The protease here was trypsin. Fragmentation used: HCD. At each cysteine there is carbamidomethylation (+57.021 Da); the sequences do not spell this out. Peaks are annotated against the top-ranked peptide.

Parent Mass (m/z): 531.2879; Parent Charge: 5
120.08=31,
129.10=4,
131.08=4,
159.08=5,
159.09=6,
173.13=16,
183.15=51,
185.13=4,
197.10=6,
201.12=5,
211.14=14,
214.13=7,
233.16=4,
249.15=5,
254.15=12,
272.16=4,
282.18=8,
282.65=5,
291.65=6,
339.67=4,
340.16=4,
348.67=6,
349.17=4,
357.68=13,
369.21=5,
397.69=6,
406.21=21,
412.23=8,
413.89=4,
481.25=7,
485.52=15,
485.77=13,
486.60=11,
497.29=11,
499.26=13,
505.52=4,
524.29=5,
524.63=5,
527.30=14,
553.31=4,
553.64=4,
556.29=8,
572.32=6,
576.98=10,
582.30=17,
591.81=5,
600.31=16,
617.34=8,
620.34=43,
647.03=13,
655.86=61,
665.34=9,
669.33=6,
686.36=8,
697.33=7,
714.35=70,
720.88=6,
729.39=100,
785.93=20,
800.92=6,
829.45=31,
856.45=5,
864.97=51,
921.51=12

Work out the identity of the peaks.
y4 497.29 | y4++ 249.15 | y9++ 527.30 | y10++ +W 620.34 | y10+++ 413.89 | y11++ +A 655.86 | y12++ +F 729.39 | y12+++ 486.60 | y13++ +I 785.93 | y13+++ 524.29 | y14++ +S 829.45 | y14+++ 553.31 | y15++ +A 864.97 | y15+++ 576.98 | y16++ +I 921.51 | y17+++ +P 647.03 | b2 +GR 214.13 | b4 +PT 412.23 | b5 +S 499.26 | b6 +T 600.31 | b7 +N 714.35 | b7++ 357.68 | b8++ +P 406.21 | y1-H2O 129.10 | y12-NH3++ 720.88 | y15-NH3++ 856.45 | b2-NH3 197.10 | b5-H2O 481.25 | b6-H2O 582.30 | b6-H2O++ 291.65 | b7-NH3 697.33 | b7-H2O++ 348.67 | b7-NH3++ 349.17 | b8-NH3++ 397.69 | a6 572.32 | a7 686.36 | int. AS-CO 131.08 | int. AS 159.08 | int. SI-CO 173.13 | int. PI-CO 183.15 | int. IA 185.13 | int. SI 201.12 | int. PI 211.14 | int. IAS-H2O 254.15 | int. IAS 272.16 | int. PIA 282.18 | int. PIAS 369.21 | F immonium 120.08 | W immonium 159.09 | y13+++ iso1 524.63 | y14+++ iso1 553.64

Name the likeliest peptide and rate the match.
GRPTSTNPIASIFAWTRGLEHRGK
Match probability: 99%

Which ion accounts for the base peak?
m/z 729.39 corresponds to y12++, i.e. the last 12 residues (FAWTRGLEHRGK), charge 2+.